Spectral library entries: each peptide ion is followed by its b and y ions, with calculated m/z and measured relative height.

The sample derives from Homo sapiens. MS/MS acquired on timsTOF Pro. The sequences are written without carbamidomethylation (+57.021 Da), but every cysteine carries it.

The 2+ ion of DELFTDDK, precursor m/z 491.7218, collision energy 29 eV
[245.077, 0.55] b2;[262.140, 0.78] y2;[478.214, 0.43] y4;[625.283, 1.00] y5;[738.367, 0.43] y6;
[867.409, 0.18] y7

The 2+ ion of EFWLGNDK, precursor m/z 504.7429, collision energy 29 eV
[262.140, 0.45] y2;[277.118, 0.38] b2;[376.183, 0.37] y3;[433.204, 0.60] y4;[463.198, 0.52] b3;
[546.288, 1.00] y5;[732.367, 0.71] y6

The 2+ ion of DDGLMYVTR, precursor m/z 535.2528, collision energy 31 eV
[276.167, 0.09] y2;[288.083, 0.43] b3;[375.235, 0.27] y3;[401.167, 0.11] b4;[532.207, 0.02] b5;
[538.298, 0.33] y4;[669.339, 1.00] y5;[782.423, 0.11] y6;[839.444, 0.12] y7

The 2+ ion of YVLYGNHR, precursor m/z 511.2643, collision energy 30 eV
[263.139, 0.38] b2;[483.242, 0.79] y4;[646.306, 1.00] y5;[759.390, 0.68] y6;[858.458, 0.27] y7